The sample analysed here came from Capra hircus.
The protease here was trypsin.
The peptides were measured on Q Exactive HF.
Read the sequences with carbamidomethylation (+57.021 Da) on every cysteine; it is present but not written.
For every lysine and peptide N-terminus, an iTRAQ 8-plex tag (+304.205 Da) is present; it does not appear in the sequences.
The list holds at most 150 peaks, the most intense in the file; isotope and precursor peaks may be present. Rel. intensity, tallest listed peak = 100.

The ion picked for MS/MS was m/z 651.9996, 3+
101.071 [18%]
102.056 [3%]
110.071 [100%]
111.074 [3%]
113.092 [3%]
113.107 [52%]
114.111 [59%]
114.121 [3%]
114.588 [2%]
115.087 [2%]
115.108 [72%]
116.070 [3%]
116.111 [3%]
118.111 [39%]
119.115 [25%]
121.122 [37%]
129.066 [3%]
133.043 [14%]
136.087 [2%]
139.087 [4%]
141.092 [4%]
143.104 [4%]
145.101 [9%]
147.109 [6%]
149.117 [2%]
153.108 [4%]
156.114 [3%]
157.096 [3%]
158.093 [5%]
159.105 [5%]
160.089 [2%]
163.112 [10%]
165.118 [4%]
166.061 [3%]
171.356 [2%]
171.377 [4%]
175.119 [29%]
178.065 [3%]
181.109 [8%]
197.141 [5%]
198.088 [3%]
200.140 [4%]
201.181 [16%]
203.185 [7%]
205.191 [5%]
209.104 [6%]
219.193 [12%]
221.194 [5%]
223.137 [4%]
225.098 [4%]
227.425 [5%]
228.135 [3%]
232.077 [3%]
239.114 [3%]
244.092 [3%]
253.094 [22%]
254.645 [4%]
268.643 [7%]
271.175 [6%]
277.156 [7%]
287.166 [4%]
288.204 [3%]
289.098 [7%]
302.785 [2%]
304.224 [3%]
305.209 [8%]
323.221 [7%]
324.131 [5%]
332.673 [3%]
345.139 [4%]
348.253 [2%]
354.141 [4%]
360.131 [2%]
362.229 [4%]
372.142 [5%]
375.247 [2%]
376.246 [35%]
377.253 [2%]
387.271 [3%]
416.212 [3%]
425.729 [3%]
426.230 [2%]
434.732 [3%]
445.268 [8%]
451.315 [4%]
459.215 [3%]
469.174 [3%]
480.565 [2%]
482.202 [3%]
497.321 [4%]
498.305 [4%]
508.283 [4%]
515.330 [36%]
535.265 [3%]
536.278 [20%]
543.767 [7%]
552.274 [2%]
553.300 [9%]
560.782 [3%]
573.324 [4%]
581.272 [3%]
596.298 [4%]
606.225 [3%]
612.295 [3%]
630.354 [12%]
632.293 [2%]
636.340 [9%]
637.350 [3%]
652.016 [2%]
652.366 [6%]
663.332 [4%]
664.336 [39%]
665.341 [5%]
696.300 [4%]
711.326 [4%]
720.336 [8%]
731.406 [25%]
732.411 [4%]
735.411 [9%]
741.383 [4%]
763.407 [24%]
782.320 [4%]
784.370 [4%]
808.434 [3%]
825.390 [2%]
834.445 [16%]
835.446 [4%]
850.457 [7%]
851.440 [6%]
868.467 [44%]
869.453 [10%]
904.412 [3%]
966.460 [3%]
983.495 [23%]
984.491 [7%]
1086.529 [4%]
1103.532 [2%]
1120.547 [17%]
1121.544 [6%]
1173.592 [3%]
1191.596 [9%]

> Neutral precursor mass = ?
1952.977 Da; that is (m/z − 1.00728) times 3.

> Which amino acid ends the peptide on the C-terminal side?
The residue is arginine (R).

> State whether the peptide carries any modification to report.
Negative.

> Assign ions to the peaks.
Imm-H 110.07 | reporter 115.11 | reporter 114.11 | reporter 113.11 | y7 868.47 | b3 664.34 | reporter 118.11 | reporter 121.12 | y4 515.33 | b1 376.25 | y1 175.12 | reporter 119.12 | y6 731.41 | b4 763.41 | y8 983.50 | internal HD 253.09 | b2 536.28 | Imm-Q 101.07 | y9 1120.55 | b5 834.45 | Imm-C(cam) 133.04 | y5 630.35 | a4 735.41 | y10 1191.60 | a3 636.34 | internal AH-CO 181.11 | b10++ 720.34 | b7++ 543.77 | y7-H2O 850.46 | internal CQ 289.10 | y8 isotope 984.49 | y7-NH3 851.44 | internal AH 209.10 | y9 isotope 1121.54 | y2-NH3 271.18 | internal AHD 324.13 | b3 isotope 665.34 | y1-NH3 158.09 | internal HD-CO 225.10 | b10-H2O++ 711.33 | b11++ 784.37 | y10++ 596.30 | b7 1086.53 | internal TDQ 345.14 | b5 isotope 835.45 | internal DHT 354.14 | a2 508.28 | internal QV-CO 200.14 | y6 isotope 732.41 | y4-NH3 498.31 | y4-H2O 497.32 | internal HT 239.11 | y2 288.20 | internal QV 228.14 | reporter 116.11 | reporter 114.12 | b8++ 612.30 | internal DQ 244.09 | y7++ 434.73 | b7-NH3++ 535.27 | y9++ 560.78 | y3 387.27 | internal HTDQ 482.20 | y7-H2O++ 425.73 | y10-H2O 1173.59 | y8-NH3 966.46 | Imm-H isotope 111.07 | y9-NH3 1103.53 | y9-NH3++ 552.27 | b12-NH3++ 825.39 | a1 348.25 | b1 isotope 377.25 | y7-H2O++ isotope 426.23

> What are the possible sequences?
  ACQVAHDHTDQVIR | confident

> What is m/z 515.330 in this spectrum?
The signal at m/z 515.330 corresponds to y4, namely the last 4 residues (QVIR), charge 1+.

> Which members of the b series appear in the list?
b1, b2, b3, b4, b5, b7, b8, b10 and b11.

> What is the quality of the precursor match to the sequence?
That is an error of -1.2 ppm, since the calculated m/z is 652.0004.